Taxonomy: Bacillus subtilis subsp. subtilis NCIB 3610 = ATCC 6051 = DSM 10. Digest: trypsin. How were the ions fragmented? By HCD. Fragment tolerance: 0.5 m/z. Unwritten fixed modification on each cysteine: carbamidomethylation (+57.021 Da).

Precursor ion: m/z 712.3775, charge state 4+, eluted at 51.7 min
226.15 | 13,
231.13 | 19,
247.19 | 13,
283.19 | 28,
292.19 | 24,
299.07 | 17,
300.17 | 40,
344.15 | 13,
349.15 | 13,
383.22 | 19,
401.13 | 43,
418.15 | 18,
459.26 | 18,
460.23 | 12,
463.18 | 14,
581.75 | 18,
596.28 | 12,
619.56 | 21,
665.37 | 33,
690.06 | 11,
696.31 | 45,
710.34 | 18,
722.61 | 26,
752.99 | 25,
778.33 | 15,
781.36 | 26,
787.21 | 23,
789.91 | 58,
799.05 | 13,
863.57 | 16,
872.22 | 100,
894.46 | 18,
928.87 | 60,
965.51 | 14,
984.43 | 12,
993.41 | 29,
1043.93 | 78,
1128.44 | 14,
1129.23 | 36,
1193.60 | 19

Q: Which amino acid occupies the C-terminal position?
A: Lysine [K].

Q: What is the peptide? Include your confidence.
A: GNQYQGITEIGIEHLDLALANHAQIK
ID confidence: 99%

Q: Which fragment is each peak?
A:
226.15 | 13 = ?,
231.13 | 19 = ?,
247.19 | 13 = ?,
283.19 | 28 = ?,
292.19 | 24 = ?,
299.07 | 17 = ?,
300.17 | 40 = b(3),
344.15 | 13 = ?,
349.15 | 13 = ?,
383.22 | 19 = ?,
401.13 | 43 = ?,
418.15 | 18 = ?,
459.26 | 18 = y(4),
460.23 | 12 = ?,
463.18 | 14 = b(4),
581.75 | 18 = y(16)+++ or b(11)++,
596.28 | 12 = y(5),
619.56 | 21 = y(17)+++,
665.37 | 33 = ?,
690.06 | 11 = ?,
696.31 | 45 = y(19)+++,
710.34 | 18 = y(6),
722.61 | 26 = y(13)++,
752.99 | 25 = y(21)+++,
778.33 | 15 = y(14)-NH3++ or y(14)-H2O++,
781.36 | 26 = y(7),
787.21 | 23 = y(14)++,
789.91 | 58 = ?,
799.05 | 13 = ?,
863.57 | 16 = ?,
872.22 | 100 = y(16)++,
894.46 | 18 = y(8),
928.87 | 60 = y(17)++,
965.51 | 14 = y(9),
984.43 | 12 = ?,
993.41 | 29 = y(18)++,
1043.93 | 78 = y(19)++,
1128.44 | 14 = y(21)++,
1129.23 | 36 = ?,
1193.60 | 19 = y(11)

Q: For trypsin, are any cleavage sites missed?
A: No site was missed.

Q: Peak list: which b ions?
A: b3 and b4.